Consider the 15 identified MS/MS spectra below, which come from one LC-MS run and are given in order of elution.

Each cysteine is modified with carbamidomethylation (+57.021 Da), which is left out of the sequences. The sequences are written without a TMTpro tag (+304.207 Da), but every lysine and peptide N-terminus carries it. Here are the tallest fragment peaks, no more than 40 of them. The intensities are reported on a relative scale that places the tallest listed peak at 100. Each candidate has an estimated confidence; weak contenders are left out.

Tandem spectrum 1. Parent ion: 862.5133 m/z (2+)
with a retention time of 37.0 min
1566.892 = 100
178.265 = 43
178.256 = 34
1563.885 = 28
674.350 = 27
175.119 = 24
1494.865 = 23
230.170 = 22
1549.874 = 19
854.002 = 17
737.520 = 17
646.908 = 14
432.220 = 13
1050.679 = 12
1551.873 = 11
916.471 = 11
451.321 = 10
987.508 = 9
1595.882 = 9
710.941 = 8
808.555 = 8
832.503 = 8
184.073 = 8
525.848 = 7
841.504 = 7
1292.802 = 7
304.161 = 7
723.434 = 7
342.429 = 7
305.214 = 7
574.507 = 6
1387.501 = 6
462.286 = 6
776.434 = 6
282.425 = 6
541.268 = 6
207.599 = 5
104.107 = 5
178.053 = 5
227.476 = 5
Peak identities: 175.119 [y1], 304.161 [y2], 432.220 [y3], 674.350 [y5], 916.471 [y7], 987.508 [y8], 737.520 [b1], 808.555 [b2], 1050.679 [b4], 525.848 [b4++], 1292.802 [b6], 646.908 [b6++], 710.941 [b7++], 854.002 [precursor-NH3++], 305.214 [intact tag]
Suggested sequence: KALELEQER [firm]

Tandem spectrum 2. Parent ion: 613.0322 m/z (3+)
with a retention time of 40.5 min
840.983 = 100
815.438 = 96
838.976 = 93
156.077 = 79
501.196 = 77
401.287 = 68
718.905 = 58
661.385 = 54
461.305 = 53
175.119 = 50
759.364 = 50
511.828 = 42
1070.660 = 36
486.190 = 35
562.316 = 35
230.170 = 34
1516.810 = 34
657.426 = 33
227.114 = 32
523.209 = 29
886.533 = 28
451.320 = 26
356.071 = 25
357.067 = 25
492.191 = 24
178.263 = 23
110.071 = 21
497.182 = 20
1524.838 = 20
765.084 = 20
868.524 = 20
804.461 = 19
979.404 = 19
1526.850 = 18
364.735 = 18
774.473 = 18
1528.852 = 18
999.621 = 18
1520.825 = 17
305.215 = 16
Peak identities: 175.119 [y1], 401.287 [y3], 815.438 [y7], 511.828 [b4++], 661.385 [b7++], 718.905 [b8++], 305.215 [intact tag]
Suggested sequence: GKLDGNQDLIR [good]

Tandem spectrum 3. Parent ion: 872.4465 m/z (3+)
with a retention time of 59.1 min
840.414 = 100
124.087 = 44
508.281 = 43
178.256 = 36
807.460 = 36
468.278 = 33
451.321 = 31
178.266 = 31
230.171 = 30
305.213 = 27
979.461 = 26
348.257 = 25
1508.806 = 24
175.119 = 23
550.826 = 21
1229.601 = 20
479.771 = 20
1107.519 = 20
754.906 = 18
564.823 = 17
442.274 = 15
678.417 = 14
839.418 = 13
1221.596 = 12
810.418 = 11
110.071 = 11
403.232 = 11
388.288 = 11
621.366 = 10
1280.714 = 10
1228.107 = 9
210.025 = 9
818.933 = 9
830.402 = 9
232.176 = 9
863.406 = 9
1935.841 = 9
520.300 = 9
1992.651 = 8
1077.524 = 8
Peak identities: 451.321 [y1], 1280.714 [y8], 1508.806 [y10], 754.906 [y10++], 818.933 [y11++], 520.300 [b2], 979.461 [b6], 1107.519 [b7], 810.418 [y11-NH3++], 305.213 [intact tag]
Suggested sequence: NTSEQDQPMGGWEMIRK [good]

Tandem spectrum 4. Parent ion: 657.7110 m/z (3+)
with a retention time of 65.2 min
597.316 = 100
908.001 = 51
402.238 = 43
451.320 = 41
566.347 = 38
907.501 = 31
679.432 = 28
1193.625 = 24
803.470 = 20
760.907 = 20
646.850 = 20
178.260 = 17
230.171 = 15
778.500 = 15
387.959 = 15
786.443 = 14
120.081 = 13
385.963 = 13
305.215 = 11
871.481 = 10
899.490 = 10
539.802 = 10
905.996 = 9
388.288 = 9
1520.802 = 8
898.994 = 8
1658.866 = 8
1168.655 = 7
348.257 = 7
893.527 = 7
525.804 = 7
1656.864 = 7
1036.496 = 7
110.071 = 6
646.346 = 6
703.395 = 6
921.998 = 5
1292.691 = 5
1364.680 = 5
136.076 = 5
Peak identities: 451.320 [y1], 566.347 [y2], 679.432 [y3], 778.500 [y4], 893.527 [y5], 1168.655 [y7], 803.470 [b4], 402.238 [b4++], 539.802 [b6++], 1193.625 [b7], 597.316 [b7++], 1292.691 [b8], 646.850 [b8++], 703.395 [b9++], 1520.802 [b10], 760.907 [b10++], 786.443 [b4-NH3], 120.081 [imm F], 305.215 [intact tag]
Suggested sequence: RNLDFQDVLDK [firm]

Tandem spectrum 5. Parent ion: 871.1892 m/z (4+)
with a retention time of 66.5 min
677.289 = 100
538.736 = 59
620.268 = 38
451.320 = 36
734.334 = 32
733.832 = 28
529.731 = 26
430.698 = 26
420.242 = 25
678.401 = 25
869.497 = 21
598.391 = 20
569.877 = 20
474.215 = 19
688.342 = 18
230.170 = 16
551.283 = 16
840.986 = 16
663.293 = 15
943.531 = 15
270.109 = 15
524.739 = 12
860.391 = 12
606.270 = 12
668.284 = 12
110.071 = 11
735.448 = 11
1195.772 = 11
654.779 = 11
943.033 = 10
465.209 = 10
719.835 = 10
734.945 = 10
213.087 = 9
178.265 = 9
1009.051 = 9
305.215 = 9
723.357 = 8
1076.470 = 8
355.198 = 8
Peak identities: 451.320 [y1], 569.877 [y5++], 1195.772 [y6], 598.391 [y6++], 678.401 [y7++], 734.945 [y8++], 840.986 [y10++], 869.497 [y11++], 943.033 [y12++], 420.242 [b1], 551.283 [b2], 688.342 [b3], 860.391 [b5], 430.698 [b5++], 474.215 [b6++], 1076.470 [b7], 538.736 [b7++], 620.268 [b8++], 677.289 [b9++], 733.832 [b10++], 465.209 [b6-H2O++], 529.731 [b7-H2O++], 668.284 [b9-H2O++], 213.087 [internal PD], 270.109 [internal GPD], 110.071 [imm H], 305.215 [intact tag], 734.334 [b10++ 13C], 735.448 [y8++ 13C], 943.531 [y12++ 13C]
Suggested sequence: DMHGDSEYNIMFGPDICGPGTKK [firm]

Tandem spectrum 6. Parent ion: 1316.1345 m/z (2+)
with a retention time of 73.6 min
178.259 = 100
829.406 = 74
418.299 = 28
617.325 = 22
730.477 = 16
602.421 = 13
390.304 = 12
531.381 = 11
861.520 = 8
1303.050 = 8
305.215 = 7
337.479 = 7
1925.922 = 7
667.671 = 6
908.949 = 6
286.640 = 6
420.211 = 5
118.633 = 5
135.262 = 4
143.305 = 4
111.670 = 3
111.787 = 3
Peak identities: 617.325 [y5], 829.406 [y7], 418.299 [b1], 531.381 [b2], 602.421 [b3], 730.477 [b4], 861.520 [b5], 390.304 [a1], 305.215 [intact tag]
Suggested sequence: ILAQMTGTEYM(ox)QDPDEEALR [good]

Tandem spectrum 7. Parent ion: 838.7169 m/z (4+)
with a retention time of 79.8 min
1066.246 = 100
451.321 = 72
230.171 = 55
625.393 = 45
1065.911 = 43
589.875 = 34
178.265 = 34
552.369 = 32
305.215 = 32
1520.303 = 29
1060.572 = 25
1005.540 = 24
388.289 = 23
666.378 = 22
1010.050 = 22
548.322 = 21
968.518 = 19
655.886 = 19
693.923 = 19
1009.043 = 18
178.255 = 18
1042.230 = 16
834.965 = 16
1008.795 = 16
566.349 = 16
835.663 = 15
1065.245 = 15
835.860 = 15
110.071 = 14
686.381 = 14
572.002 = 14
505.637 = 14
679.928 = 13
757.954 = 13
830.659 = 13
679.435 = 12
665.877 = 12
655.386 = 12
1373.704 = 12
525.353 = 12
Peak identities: 451.321 [y1], 566.349 [y2], 679.435 [y3], 665.877 [y8++], 655.386 [b6++], 305.215 [intact tag], 655.886 [b6++ 13C]
Suggested sequence: TNEKVELQELNDRFANYIDK [good]

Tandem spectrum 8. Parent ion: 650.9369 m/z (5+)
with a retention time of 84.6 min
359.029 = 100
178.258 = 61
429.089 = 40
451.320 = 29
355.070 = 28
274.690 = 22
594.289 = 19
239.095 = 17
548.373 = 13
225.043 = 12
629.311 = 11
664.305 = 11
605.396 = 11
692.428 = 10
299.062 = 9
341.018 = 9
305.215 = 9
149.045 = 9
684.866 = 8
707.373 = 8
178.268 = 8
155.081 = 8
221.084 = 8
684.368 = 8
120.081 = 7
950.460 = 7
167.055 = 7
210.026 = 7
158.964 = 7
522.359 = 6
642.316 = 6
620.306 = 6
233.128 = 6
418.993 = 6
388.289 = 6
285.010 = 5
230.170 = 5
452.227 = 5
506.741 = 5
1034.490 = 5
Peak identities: 451.320 [y1], 548.373 [y2], 274.690 [y2++], 605.396 [y3], 692.428 [y4], 594.289 [b2], 707.373 [b3], 950.460 [b6-H2O], 305.215 [intact tag]
Suggested sequence: CELSSSVQTDINLPYLTM(ox)DASGPK [good]

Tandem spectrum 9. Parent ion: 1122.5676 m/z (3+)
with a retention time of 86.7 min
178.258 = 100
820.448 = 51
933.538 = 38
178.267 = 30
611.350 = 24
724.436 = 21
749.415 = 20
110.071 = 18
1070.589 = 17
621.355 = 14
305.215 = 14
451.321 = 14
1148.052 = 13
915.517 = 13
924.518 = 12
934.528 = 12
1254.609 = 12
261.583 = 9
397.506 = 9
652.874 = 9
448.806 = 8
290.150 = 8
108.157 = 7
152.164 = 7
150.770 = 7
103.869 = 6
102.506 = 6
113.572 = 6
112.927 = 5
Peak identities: 451.321 [y1], 611.350 [y2], 724.436 [y3], 924.518 [y5], 621.355 [b4], 749.415 [b5], 820.448 [b6], 933.538 [b7], 1070.589 [b8], 1148.052 [b19++], 915.517 [b7-H2O], 110.071 [imm H], 305.215 [intact tag]
Suggested sequence: SSAAQAIHPGYGFLSENMEFAELCK [good]

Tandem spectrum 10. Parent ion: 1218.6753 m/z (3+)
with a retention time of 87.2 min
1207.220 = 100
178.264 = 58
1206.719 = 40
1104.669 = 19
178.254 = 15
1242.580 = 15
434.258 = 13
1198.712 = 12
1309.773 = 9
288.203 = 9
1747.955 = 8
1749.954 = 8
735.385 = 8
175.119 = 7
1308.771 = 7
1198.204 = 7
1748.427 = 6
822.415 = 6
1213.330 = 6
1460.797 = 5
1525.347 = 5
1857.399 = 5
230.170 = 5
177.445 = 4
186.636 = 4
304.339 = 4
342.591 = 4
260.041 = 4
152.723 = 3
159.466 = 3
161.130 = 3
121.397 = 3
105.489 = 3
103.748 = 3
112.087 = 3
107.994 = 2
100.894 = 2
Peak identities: 175.119 [y1], 288.203 [y2], 1104.669 [y7], 1206.719 [y19++], 434.258 [b1], 735.385 [b4], 822.415 [b5], 1242.580 [b9], 1198.204 [y19-NH3++], 112.087 [imm R-NH3], 1198.712 [y19-NH3++ 13C], 1207.220 [y19++ 13C]
Suggested sequence: EATESFASDPILYRPVAVALDTKGPEIR [good]

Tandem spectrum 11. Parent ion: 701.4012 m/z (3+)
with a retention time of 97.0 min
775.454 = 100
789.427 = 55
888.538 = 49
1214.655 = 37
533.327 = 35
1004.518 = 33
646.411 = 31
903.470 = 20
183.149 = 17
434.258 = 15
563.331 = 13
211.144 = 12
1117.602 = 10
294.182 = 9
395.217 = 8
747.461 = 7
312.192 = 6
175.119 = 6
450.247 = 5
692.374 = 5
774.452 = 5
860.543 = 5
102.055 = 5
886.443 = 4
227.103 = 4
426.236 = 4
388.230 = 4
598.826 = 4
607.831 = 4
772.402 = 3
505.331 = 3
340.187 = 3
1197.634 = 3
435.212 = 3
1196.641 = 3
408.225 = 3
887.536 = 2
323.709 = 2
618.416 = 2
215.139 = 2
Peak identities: 175.119 [y1], 450.247 [y3], 563.331 [y4], 692.374 [y5], 789.427 [y6], 395.217 [y6++], 903.470 [y7], 1004.518 [y8], 1117.602 [y9], 1214.655 [y10], 607.831 [y10++], 434.258 [b1], 533.327 [b2], 646.411 [b3], 775.454 [b4], 888.538 [b5], 772.402 [y6-NH3], 886.443 [y7-NH3], 1196.641 [y10-H2O], 1197.634 [y10-NH3], 598.826 [y10-H2O++], 505.331 [a2], 618.416 [a3], 747.461 [a4], 860.543 [a5], 183.149 [internal LP-CO], 211.144 [internal LP], 215.139 [internal LT], 227.103 [internal PE], 294.182 [internal PLT-H2O], 312.192 [internal PLT], 340.187 [internal ELP], 426.236 [internal PLTN], 102.055 [imm E]
Suggested sequence: EVIELPLTNPELFQR [firm]

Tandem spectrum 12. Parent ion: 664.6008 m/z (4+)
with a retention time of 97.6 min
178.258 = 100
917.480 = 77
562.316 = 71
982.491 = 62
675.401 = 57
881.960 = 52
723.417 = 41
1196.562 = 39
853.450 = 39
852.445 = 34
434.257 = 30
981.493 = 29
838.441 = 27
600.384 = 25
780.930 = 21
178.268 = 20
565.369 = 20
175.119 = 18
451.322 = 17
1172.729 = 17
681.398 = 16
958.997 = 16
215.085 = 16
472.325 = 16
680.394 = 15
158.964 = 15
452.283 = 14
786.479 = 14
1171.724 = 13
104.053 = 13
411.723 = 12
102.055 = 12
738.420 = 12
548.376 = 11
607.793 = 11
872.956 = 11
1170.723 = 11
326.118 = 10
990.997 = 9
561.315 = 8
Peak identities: 175.119 [y1], 472.325 [y4], 600.384 [y5], 786.479 [y7], 723.417 [y13++], 780.930 [y14++], 838.441 [y15++], 881.960 [y16++], 917.480 [y17++], 990.997 [y18++], 434.257 [b1], 562.316 [b2], 675.401 [b3], 872.956 [y16-H2O++], 958.997 [y18-CH4SO++], 982.491 [y18-NH3++], 102.055 [imm E], 104.053 [imm M]
Suggested sequence: EQLM(ox)ASDDFGRDLASVQALLR [firm]

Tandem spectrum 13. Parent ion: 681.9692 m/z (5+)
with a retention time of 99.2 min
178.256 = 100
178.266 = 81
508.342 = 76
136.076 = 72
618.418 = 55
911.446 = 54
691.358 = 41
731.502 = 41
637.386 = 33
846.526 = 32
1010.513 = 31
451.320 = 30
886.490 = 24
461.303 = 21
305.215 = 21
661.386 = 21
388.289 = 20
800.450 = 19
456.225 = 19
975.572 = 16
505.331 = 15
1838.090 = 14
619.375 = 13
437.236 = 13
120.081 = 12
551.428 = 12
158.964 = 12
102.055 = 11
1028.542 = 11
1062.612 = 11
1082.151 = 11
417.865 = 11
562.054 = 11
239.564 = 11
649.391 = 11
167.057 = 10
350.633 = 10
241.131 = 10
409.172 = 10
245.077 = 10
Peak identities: 451.320 [y1], 508.342 [y2], 637.386 [y3], 800.450 [y4], 691.358 [b4], 911.446 [b6], 1010.513 [b7], 886.490 [b11++], 619.375 [y3-H2O], 245.077 [internal ED], 102.055 [imm E], 120.081 [imm F], 136.076 [imm Y], 305.215 [intact tag]
Suggested sequence: AAEDYGVIKTDMFQTVDLYEGK [good]

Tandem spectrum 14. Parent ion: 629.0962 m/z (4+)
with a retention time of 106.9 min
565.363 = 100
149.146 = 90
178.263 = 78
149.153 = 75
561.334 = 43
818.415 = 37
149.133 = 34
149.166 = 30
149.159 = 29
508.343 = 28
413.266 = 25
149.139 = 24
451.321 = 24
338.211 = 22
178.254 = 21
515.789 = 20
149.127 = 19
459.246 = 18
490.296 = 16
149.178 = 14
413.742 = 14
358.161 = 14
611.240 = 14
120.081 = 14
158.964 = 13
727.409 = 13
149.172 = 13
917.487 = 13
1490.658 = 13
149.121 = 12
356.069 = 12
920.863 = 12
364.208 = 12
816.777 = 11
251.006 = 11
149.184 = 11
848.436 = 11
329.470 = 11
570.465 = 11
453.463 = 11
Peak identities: 451.321 [y1], 508.343 [y2], 565.363 [y3], 490.296 [b2], 561.334 [b3], 818.415 [b5], 917.487 [b6], 358.161 [internal IDE], 120.081 [imm F]
Suggested sequence: ANAPCVIFIDELDSVGGK [good]

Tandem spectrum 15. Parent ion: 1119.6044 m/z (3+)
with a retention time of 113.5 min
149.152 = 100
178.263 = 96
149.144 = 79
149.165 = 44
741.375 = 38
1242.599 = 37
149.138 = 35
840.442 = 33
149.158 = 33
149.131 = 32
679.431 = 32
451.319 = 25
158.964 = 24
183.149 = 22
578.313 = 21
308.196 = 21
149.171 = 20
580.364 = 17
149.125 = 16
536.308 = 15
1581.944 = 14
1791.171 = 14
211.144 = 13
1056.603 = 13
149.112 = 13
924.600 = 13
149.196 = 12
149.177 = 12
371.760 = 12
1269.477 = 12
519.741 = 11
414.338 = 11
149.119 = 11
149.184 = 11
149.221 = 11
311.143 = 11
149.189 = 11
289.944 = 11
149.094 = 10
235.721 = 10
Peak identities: 451.319 [y1], 580.364 [y2], 679.431 [y3], 578.313 [b3], 741.375 [b4], 840.442 [b5], 1242.599 [b8], 308.196 [internal PPI], 536.308 [internal PPIID]
Suggested sequence: DSAYVTWDPPIIDGGSPIINYVVEK [good]

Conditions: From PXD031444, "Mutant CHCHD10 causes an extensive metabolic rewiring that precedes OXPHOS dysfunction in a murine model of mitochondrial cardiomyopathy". Origin (species): Mus musculus. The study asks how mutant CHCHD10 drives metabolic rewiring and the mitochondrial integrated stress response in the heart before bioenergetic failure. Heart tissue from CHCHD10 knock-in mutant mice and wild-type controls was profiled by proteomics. Sample details: material: heart. The sample was digested using trypsin. Note that the data were acquired on Orbitrap Fusion Lumos with HCD fragmentation.